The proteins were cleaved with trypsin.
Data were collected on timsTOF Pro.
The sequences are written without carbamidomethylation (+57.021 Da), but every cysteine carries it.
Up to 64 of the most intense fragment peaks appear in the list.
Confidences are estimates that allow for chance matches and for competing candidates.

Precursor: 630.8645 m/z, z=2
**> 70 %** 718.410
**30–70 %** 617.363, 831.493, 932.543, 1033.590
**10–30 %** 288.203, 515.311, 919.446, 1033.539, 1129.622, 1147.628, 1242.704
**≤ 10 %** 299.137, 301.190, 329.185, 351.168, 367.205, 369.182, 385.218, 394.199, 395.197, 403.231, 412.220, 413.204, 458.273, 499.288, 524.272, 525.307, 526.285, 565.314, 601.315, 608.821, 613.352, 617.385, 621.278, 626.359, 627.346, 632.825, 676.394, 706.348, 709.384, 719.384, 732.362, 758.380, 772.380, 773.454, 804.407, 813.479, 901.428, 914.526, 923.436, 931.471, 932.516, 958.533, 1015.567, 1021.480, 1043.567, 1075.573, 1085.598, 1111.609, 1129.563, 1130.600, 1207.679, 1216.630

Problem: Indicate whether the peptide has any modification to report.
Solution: None.

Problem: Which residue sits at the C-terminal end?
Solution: R, that is, arginine.

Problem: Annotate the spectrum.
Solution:
mz,ion
288.203,y_2
301.190,a_3
329.185,b_3
385.218,y_3-18
403.231,y_3
412.220,b_4-18
413.204,b_4-17
499.288,y_4-17
525.307,b_5-18
526.285,b_5-17
565.314,y_10-18^2+
617.363,y_5
626.359,b_6-18
718.410,y_6
813.479,y_7-18
831.493,y_7
914.526,y_8-18
932.543,y_8
1015.567,y_9-18
1033.590,y_9
1129.622,y_10-18
1130.600,y_10-17
1147.628,y_10

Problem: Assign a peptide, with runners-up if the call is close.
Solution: INTTITTLDLR
Probability: 99%
Not ruled out: none found

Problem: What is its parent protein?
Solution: Uncharacterized protein (QVE165_LOCUS14913, A0A814GT03, Adineta steineri), residues 155 to 165; it is shared, with other genes numbering 3.

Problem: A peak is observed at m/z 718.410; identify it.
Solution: That's y_6 at m/z 718.410, in other words the last 6 residues (TTLDLR), charge 1+.

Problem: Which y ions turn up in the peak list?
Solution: y2, y3, y5, y6, y7, y8, y9 and y10.

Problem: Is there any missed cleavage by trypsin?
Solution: Zero missed sites.